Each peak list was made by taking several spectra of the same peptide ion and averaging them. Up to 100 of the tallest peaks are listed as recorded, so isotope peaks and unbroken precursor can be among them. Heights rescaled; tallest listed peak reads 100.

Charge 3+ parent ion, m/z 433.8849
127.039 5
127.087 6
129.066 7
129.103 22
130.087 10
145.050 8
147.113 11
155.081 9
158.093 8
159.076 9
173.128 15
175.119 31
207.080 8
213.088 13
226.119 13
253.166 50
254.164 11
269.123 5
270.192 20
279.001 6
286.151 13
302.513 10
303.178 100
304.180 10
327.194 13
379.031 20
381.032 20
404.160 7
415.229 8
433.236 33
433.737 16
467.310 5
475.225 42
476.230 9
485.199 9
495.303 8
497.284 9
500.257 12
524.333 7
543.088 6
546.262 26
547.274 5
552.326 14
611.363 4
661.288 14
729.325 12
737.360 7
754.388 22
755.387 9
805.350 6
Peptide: IRPQGSDAGDQR
Conf.: 99%
Alternatives: n/a
Mods: none; Formula: C51H86N20O20; Intensity explained: 61%; Bonds covered: 8 of 11
Peak labels:
ion	m/z
y(1)	175.119
y(2)	303.178
y(4)	475.225
y(5)	546.262
y(6)	661.288
y(8)	805.350
b(2)	270.192
b(4)	495.303
b(5)	552.326
b(7)	754.388
y(1)-NH3	158.093
y(2)-NH3	286.151
b(2)-NH3	253.166
b(2)-NH3(2+)	127.087
b(7)-NH3	737.360
a(4)	467.310
a(5)	524.333
int(AG)	129.066
int(PQ)	226.119
int(RP)	254.164
int(PQGSD)	485.199
y(2)+i	304.180
y(4)+i	476.230
y(5)+i	547.274
b(7)+i	755.387

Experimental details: Species: Escherichia coli. The spectra were recorded with HCD fragmentation.